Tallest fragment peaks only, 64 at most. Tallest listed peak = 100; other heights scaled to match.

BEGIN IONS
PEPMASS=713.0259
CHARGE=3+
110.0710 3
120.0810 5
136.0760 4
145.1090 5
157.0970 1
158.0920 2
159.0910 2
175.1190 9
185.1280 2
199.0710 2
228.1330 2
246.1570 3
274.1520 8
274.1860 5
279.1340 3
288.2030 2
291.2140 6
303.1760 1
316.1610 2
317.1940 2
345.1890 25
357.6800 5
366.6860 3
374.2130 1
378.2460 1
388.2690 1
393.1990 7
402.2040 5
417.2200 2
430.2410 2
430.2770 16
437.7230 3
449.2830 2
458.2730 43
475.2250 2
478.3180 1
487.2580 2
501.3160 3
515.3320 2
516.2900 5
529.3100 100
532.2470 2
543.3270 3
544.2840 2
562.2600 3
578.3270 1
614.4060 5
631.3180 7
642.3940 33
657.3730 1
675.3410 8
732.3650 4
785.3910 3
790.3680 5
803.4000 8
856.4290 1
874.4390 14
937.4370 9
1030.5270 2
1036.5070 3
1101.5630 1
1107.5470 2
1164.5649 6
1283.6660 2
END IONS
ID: (+144.10)-GTGGVDTAAVGAVFDISNADR
How sure: 0.99
Alternatives: nothing close
Mods: an iTRAQ 4-plex tag on the N-terminus
Formula: C87[13C]3H145N26[15N]O33
Matched intensity: 26%
Cleavages seen: 16 of 20
Residues whose order the peaks leave open: G1-T2, N18-D20
Marked peaks: Imm-F at 120.0810, cleaved tag at 145.1090, y1-NH3 at 158.0920, y1 at 175.1190, internal AVG at 228.1330, b2 at 303.1760, b4 at 417.2200, y4 at 475.2250, b5 at 516.2900, y5 at 562.2600, b6 at 631.3180, y6 at 675.3410, b7 at 732.3650, b8-H2O at 785.3910, y7 at 790.3680, b8 at 803.4000, b9-H2O at 856.4290, b9 at 874.4390, y8 at 937.4370, b11 at 1030.5270, y9 at 1036.5070, b12 at 1101.5630, y10 at 1107.5470, y11 at 1164.5649

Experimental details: This sample is of Mus musculus origin. Cleaved with trypsin. The data come from Q Exactive.